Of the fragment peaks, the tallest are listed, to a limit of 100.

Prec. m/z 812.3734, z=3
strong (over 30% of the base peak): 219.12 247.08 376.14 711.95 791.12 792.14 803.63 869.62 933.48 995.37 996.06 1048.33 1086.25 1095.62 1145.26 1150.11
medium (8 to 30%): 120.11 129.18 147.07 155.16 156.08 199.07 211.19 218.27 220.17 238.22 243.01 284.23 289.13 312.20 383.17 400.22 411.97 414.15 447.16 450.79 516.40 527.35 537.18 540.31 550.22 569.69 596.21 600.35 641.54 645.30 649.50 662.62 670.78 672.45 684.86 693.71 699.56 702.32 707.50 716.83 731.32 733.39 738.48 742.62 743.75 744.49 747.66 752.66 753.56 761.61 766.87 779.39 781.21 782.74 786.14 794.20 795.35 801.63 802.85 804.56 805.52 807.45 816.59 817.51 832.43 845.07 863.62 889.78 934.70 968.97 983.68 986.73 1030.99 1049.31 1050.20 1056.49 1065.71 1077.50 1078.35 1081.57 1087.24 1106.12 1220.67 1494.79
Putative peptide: M[Oxidation]VEAPIFHC[Carbamidomethyl]NGDDPEAVTFAAK
Confidence: 0.99
Modifications: oxidation on M1 and carbamidomethylation on C9
Formula: C106H159N27O35S2
Calculated mass: 2434.0933 Da
Precursor mass error: +2.1 ppm
Intensity explained: 27%
Cleavages seen: 13 of 21
Neutral mass: 2434.098 Da
Residues the ladder does not order: M1-V2, P5-I6, H8-N10, G11-D12, P14-E15, A16-V17, T18-F19
Fragment annotation: y1 147.07, y2 218.27, y3 289.13, y5 537.18, y7 707.50, y9 933.48, y10 1048.33, y12 1220.67, y15++ 816.59, y16++ 889.78, y18++ 995.37, b2 247.08, b3 376.14, b4 447.16, b21++ 1145.26, a2 219.12, y10 iso1 1049.31

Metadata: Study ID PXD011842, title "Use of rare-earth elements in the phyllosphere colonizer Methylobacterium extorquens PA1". The sample under study is from Methylorubrum extorquens PA1. Sample details: strain: PA1; material: bacterial cells; setting: in planta (Arabidopsis thaliana phyllosphere). Protease: trypsin. Spectra were recorded on Orbitrap Fusion using HCD fragmentation. Fragment masses are of low resolution, good to about 0.5 m/z.